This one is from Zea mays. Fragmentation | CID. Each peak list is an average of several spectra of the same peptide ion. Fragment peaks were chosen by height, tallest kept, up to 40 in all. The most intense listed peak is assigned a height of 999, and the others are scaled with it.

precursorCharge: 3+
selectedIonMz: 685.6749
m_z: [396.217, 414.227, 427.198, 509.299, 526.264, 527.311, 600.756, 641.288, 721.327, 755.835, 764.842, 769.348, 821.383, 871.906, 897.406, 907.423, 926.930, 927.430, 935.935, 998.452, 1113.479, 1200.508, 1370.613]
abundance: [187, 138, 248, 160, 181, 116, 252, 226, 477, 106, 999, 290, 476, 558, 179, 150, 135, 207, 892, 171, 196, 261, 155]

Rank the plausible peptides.
ALGATLSAGLSDTQQDVHDR
ID confidence: 0.99

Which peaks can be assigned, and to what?
y14++ = 764.842; y18++ = 935.935; y16++ = 871.906; y13++ = 721.327; y15++ = 821.383; y6 = 769.348; y10 = 1200.508; y10++ = 600.756; y3 = 427.198; y5 = 641.288; y18-NH3++ = 927.430; y9 = 1113.479; b5-H2O = 396.217; y4 = 526.264; y7 = 897.406; y8 = 998.452; b6-H2O = 509.299; y12 = 1370.613; y17++ = 907.423; b5 = 414.227; y18-H2O++ = 926.930; b6 = 527.311; y14-H2O++ = 755.835

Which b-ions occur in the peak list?
b5 and b6.

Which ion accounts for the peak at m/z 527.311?
That peak, m/z 527.311, is b6: the first 6 residues (ALGATL), charge 1+.

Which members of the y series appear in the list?
y3, y4, y5, y6, y7, y8, y9, y10, y12, y13, y14, y15, y16, y17 and y18.

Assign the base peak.
The peak at m/z 764.842 is y14++: the last 14 residues (SAGLSDTQQDVHDR), charge 2+.